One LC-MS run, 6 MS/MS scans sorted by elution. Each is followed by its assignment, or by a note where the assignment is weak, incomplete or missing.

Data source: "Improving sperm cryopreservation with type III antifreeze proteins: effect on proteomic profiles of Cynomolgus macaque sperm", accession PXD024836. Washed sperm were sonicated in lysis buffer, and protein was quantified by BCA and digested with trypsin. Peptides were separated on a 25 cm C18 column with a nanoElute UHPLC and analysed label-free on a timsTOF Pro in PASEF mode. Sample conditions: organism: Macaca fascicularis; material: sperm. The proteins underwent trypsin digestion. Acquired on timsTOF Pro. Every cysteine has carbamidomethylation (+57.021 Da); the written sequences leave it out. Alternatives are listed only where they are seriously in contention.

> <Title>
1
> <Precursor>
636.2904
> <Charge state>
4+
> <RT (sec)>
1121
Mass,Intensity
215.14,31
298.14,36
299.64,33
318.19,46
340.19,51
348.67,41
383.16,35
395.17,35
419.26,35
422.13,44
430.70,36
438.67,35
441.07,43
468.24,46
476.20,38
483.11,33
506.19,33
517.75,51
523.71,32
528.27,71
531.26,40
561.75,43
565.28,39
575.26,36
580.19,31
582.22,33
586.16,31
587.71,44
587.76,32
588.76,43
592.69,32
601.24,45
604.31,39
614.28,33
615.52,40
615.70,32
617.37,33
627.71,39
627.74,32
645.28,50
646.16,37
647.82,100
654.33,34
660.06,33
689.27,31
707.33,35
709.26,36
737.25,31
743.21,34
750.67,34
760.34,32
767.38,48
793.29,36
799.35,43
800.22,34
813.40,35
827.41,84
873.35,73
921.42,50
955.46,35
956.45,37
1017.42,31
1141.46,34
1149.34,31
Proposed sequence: FM[Oxidation]EQHVYPAEPELQSHQASAAR
Posterior probability: 60%
Lower-ranked matches: none of these, probability 40%
Interpreted peaks:
827.41,y8
955.46,y9 +Q
647.82,y12 2+ +PEL
531.26,y15 3+ +PAE
689.27,b5
476.20,b7 2+ +VY

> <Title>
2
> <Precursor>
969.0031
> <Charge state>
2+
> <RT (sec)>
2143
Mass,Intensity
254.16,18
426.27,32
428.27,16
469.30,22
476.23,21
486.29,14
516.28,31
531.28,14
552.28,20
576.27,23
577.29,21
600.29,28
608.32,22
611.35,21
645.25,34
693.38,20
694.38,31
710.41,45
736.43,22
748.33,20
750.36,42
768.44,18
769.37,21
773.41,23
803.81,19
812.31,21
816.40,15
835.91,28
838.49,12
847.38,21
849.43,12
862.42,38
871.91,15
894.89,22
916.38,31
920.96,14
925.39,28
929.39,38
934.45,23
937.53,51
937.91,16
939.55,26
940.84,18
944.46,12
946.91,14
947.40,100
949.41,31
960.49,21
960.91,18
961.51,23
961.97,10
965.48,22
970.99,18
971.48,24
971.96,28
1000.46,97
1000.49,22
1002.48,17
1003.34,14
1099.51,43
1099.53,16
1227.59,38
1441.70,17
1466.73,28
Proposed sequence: VVNIANVGAVPSGQDNINR
Posterior probability: 90%
Error: -10.8 ppm
Matched intensity: 21%
Order not fixed by the main ion series: V1-I4, A5-N6, G8-A9, P11-S12, G13-D15, N16-R19
Interpreted peaks:
516.28,y4
816.40,y7 +GQD
1000.49,y9 +PS
1099.53,y10 +V
1227.59,y12 +GA
426.27,b4
611.35,b6 +AN
710.41,b7 +V
838.49,b9 +GA
937.53,b10 +V
577.29,y11-NH3 2+
693.38,b7-NH3
960.49,precursor-NH3 2+

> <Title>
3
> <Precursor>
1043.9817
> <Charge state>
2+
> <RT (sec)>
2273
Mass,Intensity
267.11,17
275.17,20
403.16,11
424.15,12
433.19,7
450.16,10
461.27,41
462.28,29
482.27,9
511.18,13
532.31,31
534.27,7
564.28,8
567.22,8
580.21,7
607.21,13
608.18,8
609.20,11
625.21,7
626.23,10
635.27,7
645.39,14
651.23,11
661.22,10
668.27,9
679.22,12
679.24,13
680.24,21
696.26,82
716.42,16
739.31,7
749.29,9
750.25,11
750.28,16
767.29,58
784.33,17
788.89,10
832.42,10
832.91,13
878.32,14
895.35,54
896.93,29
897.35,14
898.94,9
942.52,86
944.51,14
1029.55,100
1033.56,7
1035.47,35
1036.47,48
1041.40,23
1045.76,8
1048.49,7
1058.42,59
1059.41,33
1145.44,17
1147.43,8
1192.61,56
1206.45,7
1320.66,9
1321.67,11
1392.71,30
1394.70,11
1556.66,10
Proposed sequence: YMESNAAQYSPEALASVQK
Posterior probability: 99%
Error: -9.0 ppm
Matched intensity: 66%
Order not fixed by the main ion series: Y1-M2, N5-A6, P11-E12, S16-V17, Q18-K19
Interpreted peaks:
275.17,y2 +QK
461.27,y4 +SV
532.31,y5 +A
645.39,y6 +L
716.42,y7 +A
942.52,y9 +PE
1029.55,y10 +S
1192.61,y11 +Y
1320.66,y12 +Q
788.89,y15 2+ +NAA
832.42,y16 2+ +S
896.93,y17 2+ +E
424.15,b3 +YME
511.18,b4 +S
696.26,b6 +NA
767.29,b7 +A
895.35,b8 +Q
1058.42,b9 +Y
1145.44,b10 +S
607.21,b5-H2O
679.24,b6-NH3
749.29,b7-H2O
750.28,b7-NH3
878.32,b8-NH3
1041.40,b9-NH3
267.11,a2
1035.47,precursor-NH3 2+
1321.67,y12 iso1

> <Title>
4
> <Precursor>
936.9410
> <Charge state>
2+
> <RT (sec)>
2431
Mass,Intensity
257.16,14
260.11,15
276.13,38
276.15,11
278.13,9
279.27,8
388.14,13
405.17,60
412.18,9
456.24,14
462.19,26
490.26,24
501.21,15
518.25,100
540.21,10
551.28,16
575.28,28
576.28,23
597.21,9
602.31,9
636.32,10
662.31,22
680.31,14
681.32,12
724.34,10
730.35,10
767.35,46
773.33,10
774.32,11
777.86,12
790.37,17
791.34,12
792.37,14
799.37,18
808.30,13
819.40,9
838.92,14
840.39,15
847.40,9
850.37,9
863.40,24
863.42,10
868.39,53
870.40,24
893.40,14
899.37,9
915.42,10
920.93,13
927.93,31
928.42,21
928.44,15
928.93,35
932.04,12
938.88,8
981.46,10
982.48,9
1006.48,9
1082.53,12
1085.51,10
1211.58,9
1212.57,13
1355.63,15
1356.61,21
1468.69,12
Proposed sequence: FQELGSETLTSEEFQK
Posterior probability: 99%
Error: -6.1 ppm
Matched intensity: 57%
Order not fixed by the main ion series: E13-K16
Interpreted peaks:
551.28,y4
680.31,y5 +E
767.35,y6 +S
868.39,y7 +T
981.46,y8 +L
1082.53,y9 +T
1211.58,y10 +E
1355.63,y12 +GS
1468.69,y13 +L
799.37,y14 2+ +E
863.42,y15 2+ +Q
276.13,b2 +FQ
405.17,b3 +E
518.25,b4 +L
575.28,b5 +G
662.31,b6 +S
791.34,b7 +E
850.37,y7-H2O
790.37,y14-H2O 2+
388.14,b3-NH3
773.33,b7-H2O
774.32,b7-NH3
490.26,a4
927.93,precursor-H2O 2+
928.42,precursor-NH3 2+
928.93,precursor-NH3 2+ iso1

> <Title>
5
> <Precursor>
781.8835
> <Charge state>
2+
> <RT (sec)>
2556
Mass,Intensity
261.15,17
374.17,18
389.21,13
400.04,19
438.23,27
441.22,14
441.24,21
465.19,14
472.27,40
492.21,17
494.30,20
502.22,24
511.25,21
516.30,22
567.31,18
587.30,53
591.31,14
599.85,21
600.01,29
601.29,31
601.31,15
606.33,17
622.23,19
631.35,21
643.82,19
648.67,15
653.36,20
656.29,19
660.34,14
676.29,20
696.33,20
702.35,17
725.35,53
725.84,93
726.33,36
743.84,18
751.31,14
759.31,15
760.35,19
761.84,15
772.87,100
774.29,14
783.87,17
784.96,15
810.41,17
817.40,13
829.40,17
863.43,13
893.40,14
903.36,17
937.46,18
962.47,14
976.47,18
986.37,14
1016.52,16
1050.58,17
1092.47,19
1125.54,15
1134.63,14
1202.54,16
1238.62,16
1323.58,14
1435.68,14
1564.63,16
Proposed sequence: LKTEDFEVYFSGK
Posterior probability: 99%
Error: -8.9 ppm
Matched intensity: 29%
Order not fixed by the main ion series: K2-E4, F10-K13
Interpreted peaks:
438.23,y4
601.29,y5 +Y
829.40,y7 +EV
976.47,y8 +F
725.35,y12 2+
472.27,b4
587.30,b5 +D
863.43,b7 +FE
962.47,b8 +V
1125.54,b9 +Y
1202.54,y10-H2O
772.87,precursor-H2O 2+

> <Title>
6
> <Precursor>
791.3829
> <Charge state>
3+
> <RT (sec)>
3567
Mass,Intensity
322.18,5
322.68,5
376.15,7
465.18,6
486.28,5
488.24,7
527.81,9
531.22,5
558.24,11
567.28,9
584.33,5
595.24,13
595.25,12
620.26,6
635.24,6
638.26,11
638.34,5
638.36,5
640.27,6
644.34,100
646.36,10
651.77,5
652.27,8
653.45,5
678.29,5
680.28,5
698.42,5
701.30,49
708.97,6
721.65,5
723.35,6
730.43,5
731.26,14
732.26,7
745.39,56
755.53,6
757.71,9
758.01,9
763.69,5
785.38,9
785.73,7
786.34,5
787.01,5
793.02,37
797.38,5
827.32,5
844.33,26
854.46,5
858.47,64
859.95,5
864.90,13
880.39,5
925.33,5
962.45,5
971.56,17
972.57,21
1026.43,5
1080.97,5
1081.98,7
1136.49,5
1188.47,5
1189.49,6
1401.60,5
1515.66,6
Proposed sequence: YM[Oxidation]EYQLTNENVILTPGPAFR
Posterior probability: 90%
Error: -10.5 ppm
Matched intensity: 41%
Order not fixed by the main ion series: Y1-Q5, L6-E9, N10-V11, P15-R20
Interpreted peaks:
644.34,y6
322.68,y6 2+
745.39,y7 +T
858.47,y8 +L
971.56,y9 +I
486.28,y9 2+
731.26,b5
1188.47,b9
376.15,b3-CH4SO
827.32,b6-NH3
785.38,precursor-H2O 3+
972.57,y9 iso1